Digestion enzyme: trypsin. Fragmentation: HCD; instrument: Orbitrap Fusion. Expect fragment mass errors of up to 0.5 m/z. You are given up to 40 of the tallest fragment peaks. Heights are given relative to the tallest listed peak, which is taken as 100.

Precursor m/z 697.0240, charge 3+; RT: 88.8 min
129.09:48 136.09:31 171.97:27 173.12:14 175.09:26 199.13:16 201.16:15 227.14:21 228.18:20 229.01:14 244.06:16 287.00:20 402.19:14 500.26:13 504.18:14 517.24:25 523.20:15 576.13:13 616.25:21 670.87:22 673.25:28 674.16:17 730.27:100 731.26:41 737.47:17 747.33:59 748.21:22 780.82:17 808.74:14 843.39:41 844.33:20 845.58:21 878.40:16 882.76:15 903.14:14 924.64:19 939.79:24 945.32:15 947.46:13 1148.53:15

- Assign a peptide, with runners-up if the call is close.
  - NGDLDEVKEFVLGGVDINR	0.99

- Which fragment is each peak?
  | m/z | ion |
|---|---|
| 171.97 | b2 |
| 175.09 | y1 |
| 287.00 | b3 |
| 402.19 | y3 |
| 517.24 | y4 |
| 616.25 | y5 |
| 673.25 | y6 |
| 730.27 | y7 |
| 731.26 | y7 iso1 |
| 737.47 | b14++ |
| 843.39 | y8 |
| 845.58 | y15++ |

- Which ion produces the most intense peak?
  The identity of the m/z 730.27 peak is y7: the last 7 residues (GGVDINR), charge 1+.

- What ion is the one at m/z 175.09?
  The annotation at m/z 175.09 is y1, which stands for the last residue (R), charge 1+.

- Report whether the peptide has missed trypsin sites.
  1, namely after K8.